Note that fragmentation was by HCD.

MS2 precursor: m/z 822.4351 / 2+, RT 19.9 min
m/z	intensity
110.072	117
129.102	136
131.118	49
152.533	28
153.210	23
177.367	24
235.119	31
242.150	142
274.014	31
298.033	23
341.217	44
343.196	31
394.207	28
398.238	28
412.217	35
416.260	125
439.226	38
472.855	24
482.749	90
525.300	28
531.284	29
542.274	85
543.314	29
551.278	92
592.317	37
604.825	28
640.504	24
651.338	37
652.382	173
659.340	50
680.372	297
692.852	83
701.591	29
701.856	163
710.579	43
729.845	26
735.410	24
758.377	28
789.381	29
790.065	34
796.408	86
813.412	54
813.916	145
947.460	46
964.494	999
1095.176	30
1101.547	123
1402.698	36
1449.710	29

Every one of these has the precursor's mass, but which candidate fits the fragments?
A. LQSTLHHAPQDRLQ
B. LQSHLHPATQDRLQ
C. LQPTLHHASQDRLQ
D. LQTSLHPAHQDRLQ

Selected: D, LQTSLHPAHQDRLQ. Count of matched b and y ions: 13 for A, 7 for B, 7 for C and 16 for D.

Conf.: almost certain
Peak identities:
y3: 416.260
y4: 531.284
y5: 659.340
y6: 796.408
y8: 964.494
y8^2: 482.749
y9: 1101.547
y9^2: 551.278
y11^2: 651.338
y12: 1402.698
y12^2: 701.856
b2: 242.150
b3: 343.196
b5: 543.314
b6: 680.372
b12^2: 692.852
y8-NH3: 947.460
y9-H2O^2: 542.274
b4-H2O: 412.217
b5-H2O: 525.300
precursor-NH3^2: 813.916
internal-HP: 235.119
internal-TSLH: 439.226
H immonium: 110.072